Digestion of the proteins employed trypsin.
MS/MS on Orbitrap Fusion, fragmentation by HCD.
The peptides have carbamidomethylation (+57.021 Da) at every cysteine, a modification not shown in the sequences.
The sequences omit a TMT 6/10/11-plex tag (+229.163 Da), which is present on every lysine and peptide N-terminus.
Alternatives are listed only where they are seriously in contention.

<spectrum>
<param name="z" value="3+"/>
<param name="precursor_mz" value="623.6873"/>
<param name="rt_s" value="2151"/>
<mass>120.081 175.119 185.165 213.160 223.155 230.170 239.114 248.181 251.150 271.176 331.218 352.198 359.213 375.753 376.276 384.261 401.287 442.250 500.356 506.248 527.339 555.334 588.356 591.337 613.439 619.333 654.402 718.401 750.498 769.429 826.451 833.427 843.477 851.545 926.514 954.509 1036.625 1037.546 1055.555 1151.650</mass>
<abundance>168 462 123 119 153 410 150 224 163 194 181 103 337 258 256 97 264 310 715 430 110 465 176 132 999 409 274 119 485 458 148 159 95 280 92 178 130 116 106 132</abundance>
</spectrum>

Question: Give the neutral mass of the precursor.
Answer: By the relation M = (m/z − 1.00728) × 3, M is 1868.040 Da.

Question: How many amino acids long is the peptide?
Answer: Length: 14 residues.

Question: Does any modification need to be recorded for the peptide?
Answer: Yes, the following: oxidation on M2.

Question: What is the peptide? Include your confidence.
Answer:
* EM[Oxidation]LVDGQTHLVLIR (99%)

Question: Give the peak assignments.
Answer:
613.439  y5
500.356  y4
750.498  y6
555.334  b3-CH4SO
175.119  y1
769.429  b5-CH4SO
506.248  b2
230.170  whole tag
619.333  b3
359.213  b1
442.250  b2-CH4SO
851.545  y7
654.402  b4-CH4SO
401.287  y3
375.753  y6++
271.176  y2-NH3
331.218  a1
954.509  b7-CH4SO
251.150  int(HL)
833.427  b5
223.155  int(HL-CO)
239.114  int(TH)
826.451  b6-CH4SO
1151.650  y10
591.337  a3
1036.625  y9
185.165  int(LV-CO)
213.160  int(LV)
718.401  b4
1055.555  b8-CH4SO
352.198  int(THL)
384.261  y3-NH3

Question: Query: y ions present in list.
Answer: y1, y3, y4, y5, y6, y7, y9 and y10.

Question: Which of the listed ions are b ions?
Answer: b1, b2, b3, b4 and b5.